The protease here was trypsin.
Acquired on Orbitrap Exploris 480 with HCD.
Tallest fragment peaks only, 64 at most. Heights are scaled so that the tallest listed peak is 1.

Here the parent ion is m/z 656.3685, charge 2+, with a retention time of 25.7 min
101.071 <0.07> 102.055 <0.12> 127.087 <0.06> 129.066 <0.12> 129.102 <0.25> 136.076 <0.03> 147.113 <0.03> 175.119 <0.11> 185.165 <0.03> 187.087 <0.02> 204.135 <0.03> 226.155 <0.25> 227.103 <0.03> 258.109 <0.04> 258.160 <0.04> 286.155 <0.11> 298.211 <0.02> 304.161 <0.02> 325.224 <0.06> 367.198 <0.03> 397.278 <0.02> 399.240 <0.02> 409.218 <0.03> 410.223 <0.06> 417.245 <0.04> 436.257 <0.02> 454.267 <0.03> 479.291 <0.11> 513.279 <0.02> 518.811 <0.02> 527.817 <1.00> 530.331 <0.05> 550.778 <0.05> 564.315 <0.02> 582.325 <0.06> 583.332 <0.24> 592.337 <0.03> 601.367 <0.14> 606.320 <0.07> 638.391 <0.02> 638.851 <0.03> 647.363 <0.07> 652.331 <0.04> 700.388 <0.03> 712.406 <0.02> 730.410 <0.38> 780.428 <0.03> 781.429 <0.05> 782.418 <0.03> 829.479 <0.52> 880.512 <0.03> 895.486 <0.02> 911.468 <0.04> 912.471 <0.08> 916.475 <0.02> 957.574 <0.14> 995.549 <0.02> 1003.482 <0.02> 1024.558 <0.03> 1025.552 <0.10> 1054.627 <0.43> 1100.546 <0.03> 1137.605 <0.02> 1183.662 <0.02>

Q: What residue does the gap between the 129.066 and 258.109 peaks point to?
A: The separation is 129.043, consistent with glutamate (E) at residue mass 129.043.

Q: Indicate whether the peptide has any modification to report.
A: No modification to report.

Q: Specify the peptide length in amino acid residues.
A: 12 amino acid residues.

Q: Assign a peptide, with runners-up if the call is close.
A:
1) GAEPKVEALLER [99%]

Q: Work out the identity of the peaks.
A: 101.07: a2 | 102.06: imm E | 129.07: b2 | 175.12: y1 | 226.16: int PK | 227.10: int EP | 258.11: b3 | 298.21: int ALL | 304.16: y2 | 325.22: int PKV | 399.24: y3-H2O | 417.25: y3 | 454.27: int EPKV | 479.29: y8++ | 518.81: y9-H2O++ | 527.82: y9++ | 530.33: y4 | 564.32: b6-H2O | 582.33: b6 | 583.33: y10-H2O++ | 592.34: y10++ | 601.37: y5 | 638.39: int PKVEAL | 647.36: precursor-H2O++ | 712.41: y6-H2O | 730.41: y6 | 829.48: y7 | 895.49: b9 | 957.57: y8 | 1054.63: y9 | 1137.61: b11 | 1183.66: y10

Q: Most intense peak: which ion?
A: The m/z 527.817 peak is y9++, meaning the last 9 residues (PKVEALLER), charge 2+.

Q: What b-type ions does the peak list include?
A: b2, b3, b6, b9 and b11.